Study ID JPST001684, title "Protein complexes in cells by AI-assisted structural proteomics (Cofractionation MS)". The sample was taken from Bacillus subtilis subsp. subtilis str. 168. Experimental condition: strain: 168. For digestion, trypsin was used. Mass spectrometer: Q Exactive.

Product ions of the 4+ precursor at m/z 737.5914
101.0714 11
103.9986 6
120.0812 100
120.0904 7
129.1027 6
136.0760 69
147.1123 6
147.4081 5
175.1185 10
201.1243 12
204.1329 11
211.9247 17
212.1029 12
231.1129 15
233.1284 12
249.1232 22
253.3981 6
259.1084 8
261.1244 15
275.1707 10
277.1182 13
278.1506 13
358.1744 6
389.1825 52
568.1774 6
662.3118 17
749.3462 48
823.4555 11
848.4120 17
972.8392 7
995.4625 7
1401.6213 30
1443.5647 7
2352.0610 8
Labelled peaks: 147.11 (y1 +K), 204.13 (y2 +G), 275.17 (y3 +A), 662.31 (y8), 749.35 (y9 +S), 848.41 (y10 +V), 995.46 (y11 +F), 277.12 (b2 +EF), 1401.62 (b12), 129.10 (y1-H2O), 259.11 (b2-H2O), 358.17 (b3-H2O), 249.12 (a2), 233.13 (int. PY-CO), 261.12 (int. PY), 389.18 (int. PYQ), 101.07 (immonium Q), 120.08 (immonium F), 136.08 (immonium Y)
Rank 1: EFVLDMAETHDIPYQYFVSGGGTDAGK - very likely, 90%
Mods: none | Elemental formula: C132H191N31O44S | Error: -0.6 ppm | Taxon: Bacillus subtilis | Stretches of unproven order: E1-F2, V3-I12, P13-Y16, G20-D24